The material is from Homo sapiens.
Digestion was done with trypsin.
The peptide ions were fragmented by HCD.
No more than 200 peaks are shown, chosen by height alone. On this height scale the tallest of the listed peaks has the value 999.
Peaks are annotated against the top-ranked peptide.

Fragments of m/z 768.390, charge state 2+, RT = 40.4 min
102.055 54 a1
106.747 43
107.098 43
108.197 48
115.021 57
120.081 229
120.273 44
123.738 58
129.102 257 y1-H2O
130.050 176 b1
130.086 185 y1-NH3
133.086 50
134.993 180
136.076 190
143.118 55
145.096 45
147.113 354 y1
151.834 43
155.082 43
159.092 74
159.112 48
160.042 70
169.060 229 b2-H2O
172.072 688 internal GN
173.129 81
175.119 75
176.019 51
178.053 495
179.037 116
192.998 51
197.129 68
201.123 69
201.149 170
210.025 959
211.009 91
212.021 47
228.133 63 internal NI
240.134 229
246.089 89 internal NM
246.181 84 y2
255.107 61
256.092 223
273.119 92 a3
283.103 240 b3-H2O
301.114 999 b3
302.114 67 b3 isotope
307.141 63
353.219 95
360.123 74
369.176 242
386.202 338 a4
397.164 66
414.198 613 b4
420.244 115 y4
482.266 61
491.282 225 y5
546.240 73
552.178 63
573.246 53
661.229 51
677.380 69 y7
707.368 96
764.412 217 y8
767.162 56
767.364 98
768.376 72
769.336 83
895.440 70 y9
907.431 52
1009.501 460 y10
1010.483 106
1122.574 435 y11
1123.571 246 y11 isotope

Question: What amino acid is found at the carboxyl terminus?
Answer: Lysine (K)

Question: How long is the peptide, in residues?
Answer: The peptide has 15 residues.

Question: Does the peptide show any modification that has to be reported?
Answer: Yes. Modification list: acetylation on the N-terminus.

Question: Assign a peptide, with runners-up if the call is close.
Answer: {"[Acetyl]-SGNIINMSSVASSVK": 0.99}

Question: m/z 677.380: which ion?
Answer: The identity of the m/z 677.380 peak is y7: the last 7 residues (SVASSVK), charge 1+.